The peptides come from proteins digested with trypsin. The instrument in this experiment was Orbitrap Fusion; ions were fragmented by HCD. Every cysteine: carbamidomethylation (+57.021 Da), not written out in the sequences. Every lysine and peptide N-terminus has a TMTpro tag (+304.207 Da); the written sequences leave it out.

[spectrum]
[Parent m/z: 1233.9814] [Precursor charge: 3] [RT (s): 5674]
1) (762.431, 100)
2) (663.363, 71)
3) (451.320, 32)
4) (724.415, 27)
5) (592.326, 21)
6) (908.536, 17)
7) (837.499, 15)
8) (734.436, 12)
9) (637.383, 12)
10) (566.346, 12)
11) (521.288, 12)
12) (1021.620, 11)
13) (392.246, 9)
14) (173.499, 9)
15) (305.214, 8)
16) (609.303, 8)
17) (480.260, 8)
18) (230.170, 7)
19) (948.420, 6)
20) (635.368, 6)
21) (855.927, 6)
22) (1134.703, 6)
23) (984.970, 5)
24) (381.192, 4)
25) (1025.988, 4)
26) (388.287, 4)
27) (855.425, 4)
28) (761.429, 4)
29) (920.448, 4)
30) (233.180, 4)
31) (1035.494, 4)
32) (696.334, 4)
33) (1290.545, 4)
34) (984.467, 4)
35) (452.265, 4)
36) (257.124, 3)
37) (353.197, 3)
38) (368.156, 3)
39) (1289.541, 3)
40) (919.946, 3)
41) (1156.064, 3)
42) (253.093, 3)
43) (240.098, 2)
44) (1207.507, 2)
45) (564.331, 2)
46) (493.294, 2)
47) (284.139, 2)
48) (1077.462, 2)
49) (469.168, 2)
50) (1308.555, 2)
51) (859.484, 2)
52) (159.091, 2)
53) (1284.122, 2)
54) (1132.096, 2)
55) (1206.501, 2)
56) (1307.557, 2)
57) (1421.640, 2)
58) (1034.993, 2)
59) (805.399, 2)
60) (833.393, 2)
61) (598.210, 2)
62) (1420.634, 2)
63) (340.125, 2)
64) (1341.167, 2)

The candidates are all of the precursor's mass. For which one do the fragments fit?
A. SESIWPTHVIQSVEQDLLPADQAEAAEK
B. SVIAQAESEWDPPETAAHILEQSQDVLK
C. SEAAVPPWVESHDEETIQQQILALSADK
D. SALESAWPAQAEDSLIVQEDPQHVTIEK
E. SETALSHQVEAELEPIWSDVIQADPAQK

C, that is, SEAAVPPWVESHDEETIQQQILALSADK.

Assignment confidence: 0.99
Matched peaks:
y1 451.320
y2 566.346
y3 637.383
y4 724.415
y5 837.499
y6 908.536
y7 1021.620
y8 1134.703
b1 392.246
b2 521.288
b3 592.326
b4 663.363
b5 762.431
b6 859.484
b13^2+ 855.425
b14^2+ 919.946
b15^2+ 984.467
b16^2+ 1034.993
b16-18^2+ 1025.988
a2 493.294
a3 564.331
a4 635.368
a5 734.436
internal HD 253.093
internal QQ 257.124
internal PW 284.139
internal SHD 340.125
internal PPW 381.192
internal ESHD 469.168
internal VPPW 480.260
internal PPWVE 609.303
internal PPWVES 696.334
imm. W 159.091
intact tag 305.214
b13^2+ iso1 855.927
b14^2+ iso1 920.448
b15^2+ iso1 984.970
b16^2+ iso1 1035.494